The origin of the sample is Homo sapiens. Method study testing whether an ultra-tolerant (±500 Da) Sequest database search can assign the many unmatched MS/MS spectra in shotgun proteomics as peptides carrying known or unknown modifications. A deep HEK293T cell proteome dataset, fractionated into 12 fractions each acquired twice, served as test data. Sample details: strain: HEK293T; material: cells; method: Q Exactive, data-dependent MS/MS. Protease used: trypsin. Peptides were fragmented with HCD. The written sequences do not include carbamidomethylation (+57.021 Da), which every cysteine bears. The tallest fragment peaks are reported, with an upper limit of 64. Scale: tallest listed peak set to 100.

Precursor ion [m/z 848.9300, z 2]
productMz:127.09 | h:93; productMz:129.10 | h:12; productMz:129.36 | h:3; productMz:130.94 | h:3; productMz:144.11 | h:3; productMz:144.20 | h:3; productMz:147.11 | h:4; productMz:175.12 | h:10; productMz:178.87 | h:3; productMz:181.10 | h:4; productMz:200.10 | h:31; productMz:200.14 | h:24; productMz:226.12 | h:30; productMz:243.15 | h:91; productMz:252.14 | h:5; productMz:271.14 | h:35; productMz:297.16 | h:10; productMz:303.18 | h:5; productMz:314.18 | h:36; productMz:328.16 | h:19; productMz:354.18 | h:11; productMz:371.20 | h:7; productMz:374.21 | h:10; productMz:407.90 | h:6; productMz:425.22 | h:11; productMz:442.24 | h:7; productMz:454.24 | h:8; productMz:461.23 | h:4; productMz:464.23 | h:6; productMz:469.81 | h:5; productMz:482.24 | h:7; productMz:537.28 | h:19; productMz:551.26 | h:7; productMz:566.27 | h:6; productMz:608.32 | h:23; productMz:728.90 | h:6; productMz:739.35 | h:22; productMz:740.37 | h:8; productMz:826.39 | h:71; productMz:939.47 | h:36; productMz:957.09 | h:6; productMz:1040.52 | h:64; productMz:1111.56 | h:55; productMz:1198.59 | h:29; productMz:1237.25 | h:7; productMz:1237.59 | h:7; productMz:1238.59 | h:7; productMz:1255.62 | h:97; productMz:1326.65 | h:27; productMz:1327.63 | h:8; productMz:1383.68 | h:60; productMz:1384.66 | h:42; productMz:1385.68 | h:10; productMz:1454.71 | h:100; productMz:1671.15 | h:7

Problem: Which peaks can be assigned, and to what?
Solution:
y1 +R	175.12
y3 +GA	303.18
y4 +A	374.21
y5 +Y	537.28
y6 +A	608.32
y7 +M	739.35
y8 +S	826.39
y9 +L	939.47
y10 +T	1040.52
y11 +A	1111.56
y12 +S	1198.59
y13 +G	1255.62
y14 +A	1326.65
y15 +G	1383.68
y16 +A	1454.71
b2 +(carb)-AK	243.15
b3 +A	314.18
b4 +G	371.20
b5 +A	442.24
y9-H2O²⁺	461.23
y13-H2O	1237.59
y13-NH3	1238.59
b2-NH3	226.12
b3-NH3	297.16
b4-NH3	354.18
b5-NH3	425.22
b6-NH3	482.24
b9-H2O	740.37
int(AGA)	200.10
int(KA)	200.14

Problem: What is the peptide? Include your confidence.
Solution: (carb)-AKAGAGSATLSMAYAGAR
Match confidence: 99%

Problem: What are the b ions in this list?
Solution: b2, b3, b4 and b5.

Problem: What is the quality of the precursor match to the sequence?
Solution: Error in ppm: +5.4 (calculated m/z 848.9254).